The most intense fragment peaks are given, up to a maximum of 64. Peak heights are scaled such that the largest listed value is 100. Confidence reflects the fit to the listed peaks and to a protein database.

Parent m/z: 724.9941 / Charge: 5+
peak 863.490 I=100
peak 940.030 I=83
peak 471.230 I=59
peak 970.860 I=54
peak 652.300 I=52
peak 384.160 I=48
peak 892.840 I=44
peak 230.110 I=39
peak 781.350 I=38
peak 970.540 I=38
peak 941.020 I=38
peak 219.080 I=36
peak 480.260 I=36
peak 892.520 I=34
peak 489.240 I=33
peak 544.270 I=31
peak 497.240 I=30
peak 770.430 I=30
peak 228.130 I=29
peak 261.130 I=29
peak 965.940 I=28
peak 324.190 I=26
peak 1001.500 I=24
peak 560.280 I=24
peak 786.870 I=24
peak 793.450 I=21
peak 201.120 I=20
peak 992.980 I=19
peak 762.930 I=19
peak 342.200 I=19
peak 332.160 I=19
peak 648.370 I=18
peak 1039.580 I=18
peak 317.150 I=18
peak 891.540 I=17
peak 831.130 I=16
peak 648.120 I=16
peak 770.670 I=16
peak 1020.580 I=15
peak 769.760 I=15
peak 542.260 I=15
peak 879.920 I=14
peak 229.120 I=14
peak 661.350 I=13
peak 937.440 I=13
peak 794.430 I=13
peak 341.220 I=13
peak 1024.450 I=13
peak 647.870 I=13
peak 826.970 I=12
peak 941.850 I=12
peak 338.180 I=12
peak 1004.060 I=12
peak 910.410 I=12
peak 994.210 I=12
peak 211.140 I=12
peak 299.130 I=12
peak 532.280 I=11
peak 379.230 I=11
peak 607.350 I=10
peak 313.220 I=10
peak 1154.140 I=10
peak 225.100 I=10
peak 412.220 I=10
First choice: TQSLNPASFSPLATQAKPEKPSTLQRPQETVIR
Estimated probability: 90%
PTMs: none
Elemental formula: C158H262N46O51
Theoretical neutral mass: 3619.9322 Da
Precursor mass error: +0.5 ppm
Intensity explained: 31%
Cleavages seen: 14 of 32
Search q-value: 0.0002
Precursor neutral mass: 3619.934 Da
Order taken from the database: T1-Q2, L4-N5, S8-S10, T14-Q15, P18-E19, P21-R33
Peak assignments: {"230.110": "b2", "299.130": "b3-H2O", "317.150": "b3", "332.160": "internal FSP", "412.220": "b4-H2O", "544.270": "b5", "762.930": "y13²⁺", "769.760": "y20³⁺", "793.450": "y21³⁺", "826.970": "y14²⁺", "831.130": "y22³⁺", "863.490": "y23³⁺", "940.030": "y16²⁺", "970.540": "y26³⁺", "994.210": "y27³⁺", "1004.060": "y17²⁺", "1039.580": "y18²⁺", "1154.140": "y20²⁺"}

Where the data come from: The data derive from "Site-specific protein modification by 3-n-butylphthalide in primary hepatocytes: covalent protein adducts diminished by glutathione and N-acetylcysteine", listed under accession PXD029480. Species sampled: Rattus norvegicus. The digesting enzyme was trypsin. Data were collected on Q Exactive HF-X.